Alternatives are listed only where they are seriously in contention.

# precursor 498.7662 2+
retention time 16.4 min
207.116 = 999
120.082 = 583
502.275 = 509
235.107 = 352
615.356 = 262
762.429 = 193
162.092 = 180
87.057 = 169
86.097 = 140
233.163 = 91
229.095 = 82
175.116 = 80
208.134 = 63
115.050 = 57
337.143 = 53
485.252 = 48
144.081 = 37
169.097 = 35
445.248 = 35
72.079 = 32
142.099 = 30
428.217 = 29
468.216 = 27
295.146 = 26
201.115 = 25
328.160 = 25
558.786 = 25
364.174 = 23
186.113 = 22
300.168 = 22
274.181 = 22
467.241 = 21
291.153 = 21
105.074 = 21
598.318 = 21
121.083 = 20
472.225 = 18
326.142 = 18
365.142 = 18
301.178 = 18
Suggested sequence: SFFIGGNVR
Probability correct: 99%
Modifications: none | Mass error: -1.0 ppm | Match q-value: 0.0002 | Source protein: Uncharacterized protein LOC409180 isoform X1 (LOC409180, A0A7M7IMH5) | Location: 123-131 | Species: Apis mellifera | Measured neutral mass: 995.518 Da | Order taken from the database: S1-F2, G6-N7
Peak annotations:
m/z 207.116: a2+
m/z 120.082: immonium F
m/z 502.275: y5+
m/z 235.107: b2+
m/z 615.356: y6+
m/z 762.429: y7+
m/z 87.057: immonium N
m/z 86.097: immonium L/I
m/z 229.095: internal GGN
m/z 175.116: y1+
m/z 115.050: internal GG
m/z 485.252: y5-NH3+
m/z 445.248: y4+
m/z 72.079: immonium V
m/z 428.217: y4-NH3+
m/z 295.146: internal FF
m/z 328.160: internal GGNV
m/z 364.174: b3-H2O+
m/z 274.181: y2+
m/z 598.318: y6-NH3+
m/z 121.083: immonium F 13C

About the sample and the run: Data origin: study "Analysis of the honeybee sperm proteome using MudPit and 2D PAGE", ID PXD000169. Sample source (organism): Apis mellifera. Recorded for this sample: material: sperm; time: adult male, 2-3 weeks after emergence; method: MudPIT, strong cation exchange then C18, Agilent QTOF. Digestion protease: trypsin.